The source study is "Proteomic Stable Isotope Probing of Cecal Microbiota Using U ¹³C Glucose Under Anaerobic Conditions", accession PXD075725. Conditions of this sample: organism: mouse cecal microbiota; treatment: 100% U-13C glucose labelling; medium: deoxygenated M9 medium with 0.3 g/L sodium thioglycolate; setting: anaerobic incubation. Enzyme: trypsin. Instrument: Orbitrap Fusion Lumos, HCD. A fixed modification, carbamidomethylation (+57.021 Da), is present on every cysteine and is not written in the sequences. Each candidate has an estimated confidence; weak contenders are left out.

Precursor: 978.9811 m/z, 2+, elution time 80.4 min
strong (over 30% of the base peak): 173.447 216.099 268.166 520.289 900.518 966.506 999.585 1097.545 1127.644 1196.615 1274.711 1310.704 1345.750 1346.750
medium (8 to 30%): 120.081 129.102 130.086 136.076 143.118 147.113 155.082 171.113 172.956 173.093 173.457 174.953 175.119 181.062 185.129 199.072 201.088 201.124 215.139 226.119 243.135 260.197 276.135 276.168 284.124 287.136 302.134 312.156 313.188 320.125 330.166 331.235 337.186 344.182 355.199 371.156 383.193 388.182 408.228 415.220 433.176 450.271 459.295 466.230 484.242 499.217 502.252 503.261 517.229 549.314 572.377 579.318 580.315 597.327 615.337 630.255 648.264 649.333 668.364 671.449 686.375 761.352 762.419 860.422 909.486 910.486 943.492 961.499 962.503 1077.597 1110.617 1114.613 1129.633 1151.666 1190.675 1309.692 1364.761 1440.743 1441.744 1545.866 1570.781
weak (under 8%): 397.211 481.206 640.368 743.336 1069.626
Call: SQATEMIVMGFLEPFTR
Confidence: 0.99
Formula: C87H137N21O26S2; Mass error: -0.4 ppm; Explained intensity: 39%; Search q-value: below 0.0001; Order taken from the database: S1-Q2, P14-F15
Assignments: y1 = 175.119; y2 = 276.168; y4 = 520.289; y5 = 649.333; y6 = 762.419; y7 = 909.486; y8 = 966.506; y9 = 1097.545; y10 = 1196.615; y11 = 1309.692; y12 = 1440.743; b2 = 216.099; b3 = 287.136; b4 = 388.182; b5 = 517.229; b6 = 648.264; b7 = 761.352; b8 = 860.422; y4-NH3 = 503.261; b2-NH3 = 199.072; b4-NH3 = 371.156; b5-H2O = 499.217; b6-H2O = 630.255; b7-H2O = 743.336; int ATE-H2O = 284.124; int ATE = 302.134; int ATEM = 433.176; imm(F) = 120.081; y11 iso1 = 1310.704